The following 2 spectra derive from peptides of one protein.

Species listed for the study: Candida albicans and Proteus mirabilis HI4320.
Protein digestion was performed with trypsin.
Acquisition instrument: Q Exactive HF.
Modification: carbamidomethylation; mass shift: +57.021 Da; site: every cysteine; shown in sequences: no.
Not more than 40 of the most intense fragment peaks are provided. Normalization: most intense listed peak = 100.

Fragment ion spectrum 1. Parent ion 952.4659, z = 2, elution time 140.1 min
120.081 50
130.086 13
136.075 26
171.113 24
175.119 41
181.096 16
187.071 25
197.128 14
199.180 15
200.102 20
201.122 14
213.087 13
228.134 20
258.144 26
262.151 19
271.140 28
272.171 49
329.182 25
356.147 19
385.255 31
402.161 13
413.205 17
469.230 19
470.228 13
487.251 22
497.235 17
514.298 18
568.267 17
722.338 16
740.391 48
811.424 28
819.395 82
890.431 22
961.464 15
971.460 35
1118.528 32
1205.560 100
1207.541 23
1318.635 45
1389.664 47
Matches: {"AGESGLAISFCAPEEIPR": "high, 99%"}
Fragment ions:
120.08 F immonium
171.11 int. GL
175.12 y1
187.07 int. GE
201.12 int. IS
258.14 int. SGL
272.17 y2
329.18 int. SGLA
356.15 int. PEE
385.26 y3
402.16 b5
469.23 int. PEEI
497.24 b6-H2O
514.30 y4
568.27 b7-H2O
740.39 y6
811.42 y7
971.46 y8
1118.53 y9
1205.56 y10
1318.64 y11
Further peaks fit a co-eluting peptide: GNPTVEAEVHLEGGFVGMAAAPSGASTGSR, 3+, precursor 952.79. Ions: y2 262.15, y8 722.34, y9 819.40, y10 890.43, y11 961.46

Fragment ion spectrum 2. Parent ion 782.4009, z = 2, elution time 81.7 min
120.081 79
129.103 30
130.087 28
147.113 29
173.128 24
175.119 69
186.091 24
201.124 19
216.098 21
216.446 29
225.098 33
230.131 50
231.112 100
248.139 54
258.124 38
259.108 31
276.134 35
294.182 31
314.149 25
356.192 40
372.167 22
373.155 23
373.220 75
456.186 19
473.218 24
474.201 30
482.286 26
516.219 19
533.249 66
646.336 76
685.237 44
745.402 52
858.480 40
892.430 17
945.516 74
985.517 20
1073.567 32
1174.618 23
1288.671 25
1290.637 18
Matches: {"QFNTQSLVLCPTR": "high, 99%"}
Fragment ions:
120.08 F immonium
173.13 int. SL-CO
175.12 y1
201.12 int. SL
216.10 int. NT
248.14 a2
258.12 b2-H2O
259.11 b2-NH3
276.13 b2
356.19 y3-NH3
372.17 b3-H2O
373.16 b3-NH3
373.22 y3
473.22 b4-H2O
474.20 b4-NH3
516.22 y4-NH3
533.25 y4
646.34 y5
745.40 y6
858.48 y7
945.52 y8
1073.57 y9
1174.62 y10
1288.67 y11

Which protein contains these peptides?
ATP-dependent RNA helicase DbpA (dbpA, B4EU48, Proteus mirabilis).

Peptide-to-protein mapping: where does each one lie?
QFNTQSLVLCPTR (69-81), AGESGLAISFCAPEEIPR (335-352).

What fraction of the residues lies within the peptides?
The covered part amounts to 31 of 457 residues (7%).